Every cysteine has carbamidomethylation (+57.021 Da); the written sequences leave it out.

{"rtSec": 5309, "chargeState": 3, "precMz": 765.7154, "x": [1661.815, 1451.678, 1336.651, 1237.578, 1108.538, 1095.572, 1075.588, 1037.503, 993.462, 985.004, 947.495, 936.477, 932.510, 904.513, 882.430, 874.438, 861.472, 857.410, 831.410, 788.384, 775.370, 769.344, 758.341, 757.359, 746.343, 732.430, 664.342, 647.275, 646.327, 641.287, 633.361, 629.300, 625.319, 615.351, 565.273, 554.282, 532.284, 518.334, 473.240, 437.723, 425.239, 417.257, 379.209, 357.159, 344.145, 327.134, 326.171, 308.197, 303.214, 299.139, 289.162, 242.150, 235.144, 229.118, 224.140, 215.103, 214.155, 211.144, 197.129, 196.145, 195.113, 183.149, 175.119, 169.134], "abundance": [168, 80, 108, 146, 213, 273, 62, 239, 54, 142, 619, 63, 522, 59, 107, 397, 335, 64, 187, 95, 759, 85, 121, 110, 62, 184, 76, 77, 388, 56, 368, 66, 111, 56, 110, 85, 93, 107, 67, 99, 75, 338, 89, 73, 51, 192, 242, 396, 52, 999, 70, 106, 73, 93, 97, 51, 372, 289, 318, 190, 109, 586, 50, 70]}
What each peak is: int PL-CO (183.149), int PP (195.113), int PL (211.144), int DV (215.103), int ID (229.118), a2 (299.139), y2 (303.214), int PPL (308.197), int PID (326.171), b2 (327.134), int DVE (344.145), y3 (417.257), int PIDV (425.239), y7^2+ (437.723), int PPLPI (518.334), y4 (532.284), int PIDVE (554.282), int PIDVEA (625.319), y5-NH3 (629.300), int PPLPID (633.361), y5 (646.327), y6-H2O (757.359), y6-NH3 (758.341), y6 (775.370), y14^2+ (831.410), y7-NH3 (857.410), y7 (874.438), y16^2+ (936.477), y17^2+ (985.004), y8 (1037.503), y9 (1108.538), y10 (1237.578), y11 (1336.651), y12 (1451.678), y14 (1661.815)
Best hit: YYPPLPIDVEAYVENDNRK
Confidence in the match: 99%
PTMs: none | Molecular formula: C105H155N25O33 | Calculated monoisotopic mass: 2294.1219 Da | Precursor mass error: +1.1 ppm | Explained intensity: 63% | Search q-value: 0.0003 | Observed mass: 2294.124 Da | Peptide ends: one end was not made by the enzyme | Residues the ladder does not order: P4-L5, P6-I7, R18-K19

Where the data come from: Digestion enzyme: trypsin. What were the spectra measured on? Q Exactive.